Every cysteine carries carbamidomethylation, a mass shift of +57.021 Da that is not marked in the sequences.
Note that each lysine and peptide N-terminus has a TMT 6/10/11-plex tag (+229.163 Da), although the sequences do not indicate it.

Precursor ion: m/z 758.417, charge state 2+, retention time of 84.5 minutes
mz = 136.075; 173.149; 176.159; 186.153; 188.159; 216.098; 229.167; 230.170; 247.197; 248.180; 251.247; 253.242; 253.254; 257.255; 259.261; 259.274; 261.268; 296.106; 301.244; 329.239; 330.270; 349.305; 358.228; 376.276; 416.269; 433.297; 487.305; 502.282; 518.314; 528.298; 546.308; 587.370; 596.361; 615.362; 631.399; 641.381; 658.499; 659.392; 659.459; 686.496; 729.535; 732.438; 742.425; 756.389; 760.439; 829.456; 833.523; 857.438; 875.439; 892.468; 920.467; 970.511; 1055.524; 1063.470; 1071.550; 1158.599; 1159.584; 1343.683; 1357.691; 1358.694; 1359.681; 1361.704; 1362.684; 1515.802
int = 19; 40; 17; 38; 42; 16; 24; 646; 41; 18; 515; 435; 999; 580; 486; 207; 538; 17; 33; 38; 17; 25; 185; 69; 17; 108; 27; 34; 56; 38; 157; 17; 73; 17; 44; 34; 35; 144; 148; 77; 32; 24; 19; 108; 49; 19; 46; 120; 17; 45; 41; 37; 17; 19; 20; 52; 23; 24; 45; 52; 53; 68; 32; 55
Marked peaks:
376.28  y1
433.30  y2
596.36  y3
756.39  y4
857.44  y5
970.51  y6
1158.60  y8
358.23  b1
546.31  b3
659.39  b4
760.44  b5
920.47  b6
416.27  y2-NH3
528.30  b3-H2O
641.38  b4-H2O
742.43  b5-H2O
518.31  a3
631.40  a4
136.08  Y immonium
230.17  cleaved tag
Interpretation: QSTLTCYGK (confidence 99%)
Modified residues: only the fixed ones
Formula: C60[13C]8H112N14[15N]2O20S
Bond coverage: 7 of 8
From protein: DNA damage-binding protein 1 (MGAL_10B061442, A0A8B6G855)
Observed mass: 1514.819 Da

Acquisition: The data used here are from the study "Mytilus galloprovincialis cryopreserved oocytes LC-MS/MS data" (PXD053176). The sample derives from Mytilus galloprovincialis. Sample details: material: oocytes; multiplexed conditions: seawater control, DMSO 1.5 M, ethylene glycol 1.5 M, each cryoprotectant with flash freezing or monitored slow freezing; fraction: 5. The sample was digested using trypsin. Tandem mass spectra were obtained on LTQ Orbitrap Elite.